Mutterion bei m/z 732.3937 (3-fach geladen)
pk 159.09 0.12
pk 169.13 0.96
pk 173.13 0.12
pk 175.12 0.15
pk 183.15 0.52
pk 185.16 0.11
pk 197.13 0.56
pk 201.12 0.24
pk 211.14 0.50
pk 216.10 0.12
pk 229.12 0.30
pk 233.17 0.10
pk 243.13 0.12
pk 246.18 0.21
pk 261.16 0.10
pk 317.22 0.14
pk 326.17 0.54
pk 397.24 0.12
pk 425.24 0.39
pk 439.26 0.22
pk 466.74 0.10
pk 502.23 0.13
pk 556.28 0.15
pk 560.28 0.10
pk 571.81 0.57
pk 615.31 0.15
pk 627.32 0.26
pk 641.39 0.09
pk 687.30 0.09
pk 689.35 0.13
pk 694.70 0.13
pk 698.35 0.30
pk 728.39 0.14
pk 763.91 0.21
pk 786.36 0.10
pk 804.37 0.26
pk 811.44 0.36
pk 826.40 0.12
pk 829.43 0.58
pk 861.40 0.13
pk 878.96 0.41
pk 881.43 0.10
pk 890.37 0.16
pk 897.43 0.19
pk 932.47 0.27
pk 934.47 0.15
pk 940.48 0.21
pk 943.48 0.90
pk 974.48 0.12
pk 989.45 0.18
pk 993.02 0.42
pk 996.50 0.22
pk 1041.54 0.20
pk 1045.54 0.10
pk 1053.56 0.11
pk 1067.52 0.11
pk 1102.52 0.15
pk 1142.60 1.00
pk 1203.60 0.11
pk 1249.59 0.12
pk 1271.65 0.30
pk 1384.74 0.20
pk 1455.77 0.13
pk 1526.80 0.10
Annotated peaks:
246.18	y_2 +VK
317.22	y_3 +A
689.35	y_6 +NEE
804.37	y_7 +D
932.47	y_8 +K
466.74	y_8^2
1045.54	y_9 +I
1142.60	y_10 +P
571.81	y_10^2
1271.65	y_11 +E
1384.74	y_12 +L
1455.77	y_13 +A
728.39	y_13^2
1526.80	y_14 +A
763.91	y_14^2
829.43	y_15^2 +M
878.96	y_16^2 +V
943.48	y_17^2 +E
993.02	y_18^2 +V
1041.54	y_19^2 +P
694.70	y_19^3
211.14	b_2 +IP
439.26	b_4 +VE
811.44	b_8
1053.56	b_10 +LE
786.36	y_7-H2O
627.32	y_11-H2O^2
934.47	y_17-H2O^2
183.15	a_2
169.13	int PV-CO
197.13	int PV
201.12	int VE-CO
229.12	int VE
243.13	int LE
326.17	int PVE
425.24	int PVEV
556.28	int PVEVM
Top candidate: IPVEVMAALEPIKDNEEAVK, probability 0.99
Modifications: none
Elemental formula: C97H163N23O32S
Monoisotopic mass: 2194.1555 Da
Mass error: +1.7 ppm
Neutral mass: 2194.159 Da
Order not shown by the fragments: N15-E17, V19-K20

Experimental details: Species: Arabidopsis thaliana. The sample: material: seedlings; time: 8 days growth, 6 h biotin labelling; medium: liquid medium; extract: streptavidin-purified biotinylated proteins, on-bead trypsin digest. The proteins underwent trypsin digestion. Source instrument: Q Exactive Plus.